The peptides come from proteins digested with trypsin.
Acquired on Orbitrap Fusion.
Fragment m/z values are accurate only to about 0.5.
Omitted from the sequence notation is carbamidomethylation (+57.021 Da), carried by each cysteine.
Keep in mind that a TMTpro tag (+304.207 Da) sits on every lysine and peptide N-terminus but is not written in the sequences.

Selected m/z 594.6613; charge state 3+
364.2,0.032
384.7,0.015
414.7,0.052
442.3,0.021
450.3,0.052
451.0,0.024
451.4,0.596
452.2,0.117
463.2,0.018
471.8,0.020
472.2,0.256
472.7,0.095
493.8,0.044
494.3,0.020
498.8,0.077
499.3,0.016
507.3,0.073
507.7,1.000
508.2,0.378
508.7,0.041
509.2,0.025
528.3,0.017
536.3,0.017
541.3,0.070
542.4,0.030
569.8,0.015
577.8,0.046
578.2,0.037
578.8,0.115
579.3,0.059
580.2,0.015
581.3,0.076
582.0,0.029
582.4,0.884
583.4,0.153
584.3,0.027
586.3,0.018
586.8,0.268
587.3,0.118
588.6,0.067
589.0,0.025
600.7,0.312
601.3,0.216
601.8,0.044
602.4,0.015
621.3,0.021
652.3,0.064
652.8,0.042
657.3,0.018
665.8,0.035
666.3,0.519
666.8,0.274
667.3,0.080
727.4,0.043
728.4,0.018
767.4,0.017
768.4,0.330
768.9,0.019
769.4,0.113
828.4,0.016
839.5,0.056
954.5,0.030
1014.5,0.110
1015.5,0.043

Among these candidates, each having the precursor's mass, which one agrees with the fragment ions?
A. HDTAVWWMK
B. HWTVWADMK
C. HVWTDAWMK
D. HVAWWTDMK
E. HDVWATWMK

HVWTDAWMK, labeled C.

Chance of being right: 0.99
Labelled peaks:
364.2  b3++
414.7  b4++
442.3  b1+
451.4  y1+
452.2  y1+ iso1
472.2  b5++
507.7  b6++
541.3  b2+
542.4  b2+ iso1
582.4  y2+
583.4  y2+ iso1
600.7  b7++
621.3  y7++
666.3  b8++
727.4  b3+
728.4  b3+ iso1
768.4  y3+
839.5  y4+
954.5  y5+
1014.5  b6+
1015.5  b6+ iso1